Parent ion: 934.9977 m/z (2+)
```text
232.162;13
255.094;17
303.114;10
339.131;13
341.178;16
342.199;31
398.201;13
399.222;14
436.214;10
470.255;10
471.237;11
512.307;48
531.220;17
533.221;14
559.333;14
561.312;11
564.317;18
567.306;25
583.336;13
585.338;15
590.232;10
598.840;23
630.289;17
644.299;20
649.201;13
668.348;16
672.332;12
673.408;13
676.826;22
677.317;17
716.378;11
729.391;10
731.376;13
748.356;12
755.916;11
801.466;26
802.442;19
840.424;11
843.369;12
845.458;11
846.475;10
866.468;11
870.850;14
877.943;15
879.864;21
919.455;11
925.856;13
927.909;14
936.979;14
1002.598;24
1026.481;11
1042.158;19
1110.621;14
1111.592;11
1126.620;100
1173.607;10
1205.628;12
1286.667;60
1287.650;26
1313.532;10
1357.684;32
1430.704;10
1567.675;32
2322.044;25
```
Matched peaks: 673.408 = y6 | 801.466 = y7 | 1126.620 = y10 | 1286.667 = y11 | 1357.684 = y12 | 342.199 = b3 | 512.307 = b5 | 583.336 = b6 | 840.424 = b8 | 303.114 = internal AAC(cam)
Top hit: DLLVAAC(cam)PDLQLQGLSR
How sure: 90%
Modifications: carbamidomethylation on C7
Chemical formula: C80H137N23O26S
Matched intensity: 30%
Bond coverage: 7 of 16
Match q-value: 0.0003
Taxon: Mus musculus
Residues the ladder does not order: D1-L3, V4-A5, D9-L10, L12-R17

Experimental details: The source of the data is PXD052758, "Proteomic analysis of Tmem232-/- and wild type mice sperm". Sample origin: Mus musculus. Recorded for this sample: material: sperm from caudal epididymis; time: 8 weeks old; multiplexed genotypes: Tmem232 knockout and wild type. Enzyme used for proteolysis: trypsin. Note that the instrument was timsTOF Pro. The peak lists were processed by MaxQuant, which moves fragments of known charge to their 1+ m/z.